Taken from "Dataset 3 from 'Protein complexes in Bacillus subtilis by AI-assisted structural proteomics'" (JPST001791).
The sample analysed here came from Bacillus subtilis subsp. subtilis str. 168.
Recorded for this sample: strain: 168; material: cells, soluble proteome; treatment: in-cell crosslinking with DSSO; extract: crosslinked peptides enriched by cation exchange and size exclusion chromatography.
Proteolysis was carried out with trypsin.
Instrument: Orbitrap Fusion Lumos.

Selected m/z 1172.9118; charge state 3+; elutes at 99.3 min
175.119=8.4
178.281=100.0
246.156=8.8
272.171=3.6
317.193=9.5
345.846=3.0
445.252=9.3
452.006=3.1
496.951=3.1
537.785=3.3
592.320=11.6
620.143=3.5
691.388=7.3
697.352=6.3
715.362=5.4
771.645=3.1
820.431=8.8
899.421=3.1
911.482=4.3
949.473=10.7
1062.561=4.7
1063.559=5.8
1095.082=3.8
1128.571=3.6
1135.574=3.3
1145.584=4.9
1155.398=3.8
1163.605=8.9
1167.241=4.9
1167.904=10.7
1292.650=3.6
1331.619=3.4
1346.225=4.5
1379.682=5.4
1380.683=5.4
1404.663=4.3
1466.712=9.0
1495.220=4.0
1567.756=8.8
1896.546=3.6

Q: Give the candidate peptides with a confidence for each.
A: SIAGSIDAPVAYWQITEFTSSETIEEVFQAAR, probability 99%

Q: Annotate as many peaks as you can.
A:
175.12,y_1
246.16,y_2
317.19,y_3
445.25,y_4
592.32,y_5
691.39,y_6
820.43,y_7
949.47,y_8
1062.56,y_9
1163.61,y_10
1292.65,y_11
1379.68,y_12
1466.71,y_13
1567.76,y_14
715.36,b_8
911.48,b_10
1145.58,b_12
697.35,b_8-H2O
1167.24,precursor-NH3³⁺
1063.56,y_9 M+1
1380.68,y_12 M+1

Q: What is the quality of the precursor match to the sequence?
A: The calculated value is m/z 1172.9105, and the resulting error is +1.1 ppm.

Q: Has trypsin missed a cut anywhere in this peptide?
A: Zero missed sites.